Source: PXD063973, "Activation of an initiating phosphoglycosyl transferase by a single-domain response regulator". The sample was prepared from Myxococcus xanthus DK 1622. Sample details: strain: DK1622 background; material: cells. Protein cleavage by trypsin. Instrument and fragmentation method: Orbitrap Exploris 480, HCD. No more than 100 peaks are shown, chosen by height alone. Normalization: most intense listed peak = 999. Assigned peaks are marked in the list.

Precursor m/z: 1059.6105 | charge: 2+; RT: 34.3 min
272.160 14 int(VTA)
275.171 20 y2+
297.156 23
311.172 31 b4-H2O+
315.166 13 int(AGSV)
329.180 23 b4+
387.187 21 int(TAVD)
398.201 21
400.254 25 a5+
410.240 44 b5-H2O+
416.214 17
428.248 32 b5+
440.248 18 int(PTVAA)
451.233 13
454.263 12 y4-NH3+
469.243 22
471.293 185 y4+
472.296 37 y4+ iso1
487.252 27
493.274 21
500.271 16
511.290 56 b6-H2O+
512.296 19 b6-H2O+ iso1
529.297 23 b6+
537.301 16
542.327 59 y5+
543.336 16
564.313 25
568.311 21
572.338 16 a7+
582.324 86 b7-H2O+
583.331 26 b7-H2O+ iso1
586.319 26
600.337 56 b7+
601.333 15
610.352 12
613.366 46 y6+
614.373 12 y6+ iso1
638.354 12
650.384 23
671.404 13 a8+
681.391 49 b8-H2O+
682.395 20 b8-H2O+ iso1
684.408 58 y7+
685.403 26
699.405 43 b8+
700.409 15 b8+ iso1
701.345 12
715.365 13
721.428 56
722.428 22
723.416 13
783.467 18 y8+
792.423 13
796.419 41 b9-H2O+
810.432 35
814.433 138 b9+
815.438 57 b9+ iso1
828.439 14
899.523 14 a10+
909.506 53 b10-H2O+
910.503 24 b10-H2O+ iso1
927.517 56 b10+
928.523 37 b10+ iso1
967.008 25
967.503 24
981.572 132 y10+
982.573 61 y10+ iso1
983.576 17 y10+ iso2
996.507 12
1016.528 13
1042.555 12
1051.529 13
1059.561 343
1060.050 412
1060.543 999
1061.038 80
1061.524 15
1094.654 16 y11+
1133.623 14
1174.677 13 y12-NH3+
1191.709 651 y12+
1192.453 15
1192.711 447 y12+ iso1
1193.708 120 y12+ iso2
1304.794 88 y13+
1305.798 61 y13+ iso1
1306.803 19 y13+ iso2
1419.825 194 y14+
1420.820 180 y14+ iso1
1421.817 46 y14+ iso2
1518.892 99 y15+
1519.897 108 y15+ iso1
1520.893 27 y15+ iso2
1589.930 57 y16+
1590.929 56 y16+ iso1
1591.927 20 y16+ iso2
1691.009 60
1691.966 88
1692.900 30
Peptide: LAGSVTAVDIPLPTVAAAPVQK
ID confidence: confident
Molecular formula: C96H164N24O29; Error: -1.5 ppm; Intensity explained: 59%; Cleavages seen: 15 of 21; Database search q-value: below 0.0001; Protein: Polyketide synthase type I (MXAN_4529, Q1D3S6); Species: Myxococcus xanthus; Residues whose order the peaks leave open: L1-S4, P13-T14, P19-V20, Q21-K22